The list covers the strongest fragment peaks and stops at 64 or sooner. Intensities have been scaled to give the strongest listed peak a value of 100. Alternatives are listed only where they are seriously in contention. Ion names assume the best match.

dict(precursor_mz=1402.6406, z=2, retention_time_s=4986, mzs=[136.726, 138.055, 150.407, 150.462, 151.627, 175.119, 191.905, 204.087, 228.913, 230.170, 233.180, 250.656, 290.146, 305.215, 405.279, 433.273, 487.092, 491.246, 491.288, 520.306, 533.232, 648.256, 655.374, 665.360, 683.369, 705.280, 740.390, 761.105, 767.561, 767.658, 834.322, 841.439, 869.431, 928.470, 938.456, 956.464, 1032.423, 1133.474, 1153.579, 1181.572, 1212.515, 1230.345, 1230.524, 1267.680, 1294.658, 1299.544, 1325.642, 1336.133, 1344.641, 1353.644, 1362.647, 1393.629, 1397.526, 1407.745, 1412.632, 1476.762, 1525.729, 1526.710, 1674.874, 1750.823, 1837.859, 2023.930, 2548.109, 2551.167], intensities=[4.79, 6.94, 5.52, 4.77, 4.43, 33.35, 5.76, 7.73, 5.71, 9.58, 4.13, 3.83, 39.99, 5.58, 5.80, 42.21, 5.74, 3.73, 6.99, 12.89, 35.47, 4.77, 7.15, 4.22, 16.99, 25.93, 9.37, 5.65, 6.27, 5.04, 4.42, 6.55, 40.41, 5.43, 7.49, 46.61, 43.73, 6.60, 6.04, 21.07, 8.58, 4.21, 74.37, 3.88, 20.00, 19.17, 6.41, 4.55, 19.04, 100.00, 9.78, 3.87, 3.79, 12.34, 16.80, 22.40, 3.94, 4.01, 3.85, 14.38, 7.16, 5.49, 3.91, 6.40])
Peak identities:
- y1, 175.119
- y2, 290.146
- y4, 533.232
- y5, 648.256
- y6, 705.280
- y7, 834.322
- y9, 1032.423
- y10, 1133.474
- y11, 1230.524
- y12, 1397.526
- b1, 433.273
- b2, 520.306
- b3, 683.369
- b4, 740.390
- b5, 869.431
- b6, 956.464
- b8, 1181.572
- b9, 1294.658
- b10, 1407.745
- y11-H2O, 1212.515
- y12-H3PO4, 1299.544
- y13-H3PO4, 1412.632
- y16-H3PO4, 1750.823
- y17-H3PO4, 1837.859
- y19-H3PO4, 2023.930
- b3-H2O, 665.360
- b6-H2O, 938.456
- b11-H3PO4, 1476.762
- b13-H3PO4, 1674.874
- a1, 405.279
- a3, 655.374
- a5, 841.439
- a6, 928.470
- a8, 1153.579
- parent-H3PO4^2, 1353.644
- parent-H2O^2, 1393.629
- whole tag, 305.215
Proposed sequence: (tmtpro)-QSYGESPQLLS(ph)PTPTEGDQDDR - 0.99
Elemental formula: C108[13C]7H180N29[15N]2O48P
Monoisotopic mass: 2803.2510 Da
Mass error: +5.6 ppm
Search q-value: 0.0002
Precursor neutral mass: 2803.267 Da
Stretches of unproven order: P7-Q8, P14-T15, Q19-D20

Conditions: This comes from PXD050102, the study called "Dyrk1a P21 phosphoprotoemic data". The sample originates from Mus musculus. Recorded for this sample: material: whole brain; time: postnatal day 21; extract: phosphopeptide immunoaffinity enrichment. Digestion protease: trypsin. Fragment spectra were generated by HCD and measured on Orbitrap Fusion.